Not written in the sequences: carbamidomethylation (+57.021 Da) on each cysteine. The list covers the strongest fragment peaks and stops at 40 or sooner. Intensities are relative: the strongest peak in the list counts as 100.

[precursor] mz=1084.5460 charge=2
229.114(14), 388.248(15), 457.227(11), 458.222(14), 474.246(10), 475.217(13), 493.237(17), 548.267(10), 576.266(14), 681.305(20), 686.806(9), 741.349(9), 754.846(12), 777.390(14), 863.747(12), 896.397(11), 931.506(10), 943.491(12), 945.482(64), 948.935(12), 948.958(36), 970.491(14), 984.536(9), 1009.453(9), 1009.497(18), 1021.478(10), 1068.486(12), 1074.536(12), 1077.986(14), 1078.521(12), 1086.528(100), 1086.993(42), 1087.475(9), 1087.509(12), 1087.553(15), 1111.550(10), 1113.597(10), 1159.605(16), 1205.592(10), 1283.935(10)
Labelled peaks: 388.248 y4, 777.390 y7 +TQC, 945.482 y9 +PA, 1159.605 y11 +TL, 970.491 y18²⁺, 229.114 b2 +DL, 493.237 b4 +YT, 681.305 b6 +TS, 896.397 b8 +SQ, 1009.497 b9 +L, 475.217 b4-H2O, 576.266 b5-H2O, 1205.592 b11-H2O
Possible sequences:
* DLYTTSSQLTLPATQCLAGK (highly likely)
Modifications: only the fixed ones
Elemental formula: C93H154N24O33S
Calculated monoisotopic mass: 2167.0831 Da
Precursor mass error: -2.6 ppm
Cleavages seen: 8 of 19
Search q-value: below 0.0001
Cleavage: one end was not made by the enzyme
Residues whose order the peaks leave open: D1-L2, Y3-T4, T5-S6, S7-Q8, T10-L11, P12-A13, T14-C16, L17-K20

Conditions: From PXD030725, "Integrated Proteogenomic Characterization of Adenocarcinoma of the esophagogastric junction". The origin of the sample is Homo sapiens. Sample details: material: esophagogastric junction tissue. Proteins were subjected to digestion with trypsin. Data acquired on autoflex.